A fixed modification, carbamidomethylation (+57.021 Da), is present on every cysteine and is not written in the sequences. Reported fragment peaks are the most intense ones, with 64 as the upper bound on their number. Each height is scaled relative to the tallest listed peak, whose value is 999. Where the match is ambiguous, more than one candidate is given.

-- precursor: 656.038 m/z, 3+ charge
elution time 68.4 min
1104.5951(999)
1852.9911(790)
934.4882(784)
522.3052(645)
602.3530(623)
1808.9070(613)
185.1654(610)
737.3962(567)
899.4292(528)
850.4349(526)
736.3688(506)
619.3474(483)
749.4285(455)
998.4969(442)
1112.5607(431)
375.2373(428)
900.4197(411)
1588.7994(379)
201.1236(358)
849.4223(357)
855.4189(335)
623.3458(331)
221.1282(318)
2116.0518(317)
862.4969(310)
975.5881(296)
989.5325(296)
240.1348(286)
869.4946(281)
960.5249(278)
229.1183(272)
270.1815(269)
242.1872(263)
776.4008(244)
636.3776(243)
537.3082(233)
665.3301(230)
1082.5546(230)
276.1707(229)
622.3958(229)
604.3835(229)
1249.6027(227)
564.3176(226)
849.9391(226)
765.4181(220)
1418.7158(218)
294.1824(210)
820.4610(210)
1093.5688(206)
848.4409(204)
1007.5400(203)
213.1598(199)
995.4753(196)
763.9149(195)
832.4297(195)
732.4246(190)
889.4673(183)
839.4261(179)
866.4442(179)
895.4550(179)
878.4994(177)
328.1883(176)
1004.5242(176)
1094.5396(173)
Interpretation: LDVLDKFKEIEVGVAYK [99%]
Calculated monoisotopic mass: 1965.0823 Da; Matched intensity: 19%; Cleavages seen: 8 of 16; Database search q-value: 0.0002; Protein: Adenylosuccinate synthetase (ADE12, P0CH96); Protein positions: 334-350
Fragment assignments:
537.31: y5
636.38: y6
765.42: y7
878.50: y8
1007.54: y9
869.49: y15++
1852.99: y16
229.12: b2
328.19: b3
619.35: y6-NH3
989.53: y9-H2O
820.46: b15-NH3++
201.12: a2

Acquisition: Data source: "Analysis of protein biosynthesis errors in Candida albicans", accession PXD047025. Species sampled: Candida albicans. Recorded for this sample: strain: T0; genotype: wild type; material: cells; medium: YPD; time: exponential phase (OD 1.0-1.5). Digested with trypsin. Measurements were performed with Q Exactive as the instrument.